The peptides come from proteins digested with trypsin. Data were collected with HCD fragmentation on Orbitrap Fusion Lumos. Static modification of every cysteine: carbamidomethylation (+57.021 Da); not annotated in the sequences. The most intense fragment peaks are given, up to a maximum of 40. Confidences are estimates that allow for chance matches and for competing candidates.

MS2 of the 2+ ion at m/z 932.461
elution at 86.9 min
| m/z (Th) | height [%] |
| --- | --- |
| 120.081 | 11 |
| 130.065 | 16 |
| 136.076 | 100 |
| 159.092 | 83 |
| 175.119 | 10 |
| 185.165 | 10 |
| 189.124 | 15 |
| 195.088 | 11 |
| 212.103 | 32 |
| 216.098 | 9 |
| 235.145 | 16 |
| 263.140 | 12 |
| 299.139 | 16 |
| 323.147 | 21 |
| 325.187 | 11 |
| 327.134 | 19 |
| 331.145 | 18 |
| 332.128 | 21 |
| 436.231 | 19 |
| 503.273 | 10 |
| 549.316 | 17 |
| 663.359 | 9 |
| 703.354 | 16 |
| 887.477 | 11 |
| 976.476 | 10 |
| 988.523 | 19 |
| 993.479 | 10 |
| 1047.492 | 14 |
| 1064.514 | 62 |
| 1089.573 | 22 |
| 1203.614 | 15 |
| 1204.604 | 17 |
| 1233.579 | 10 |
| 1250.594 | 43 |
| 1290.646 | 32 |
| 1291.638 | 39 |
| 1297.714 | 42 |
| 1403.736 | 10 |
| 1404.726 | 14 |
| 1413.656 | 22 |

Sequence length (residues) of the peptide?
Peptide length = 16 residues.

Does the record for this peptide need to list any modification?
None to report.

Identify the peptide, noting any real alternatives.
* GHQILNTNDAWYYVLG, 0.99

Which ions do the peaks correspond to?
136.08 Y immonium, 159.09 W immonium, 189.12 y2, 195.09 b2, 216.10 NT internal, 235.15 YV-CO internal, 263.14 YV internal, 299.14 YY-CO internal, 323.15 b3, 327.13 YY internal, 436.23 b4, 549.32 b5, 663.36 b6, 993.48 b9, 1047.49 b10-NH3, 1064.51 b10, 1250.59 b11, 1413.66 b12

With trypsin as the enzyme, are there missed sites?
There are none.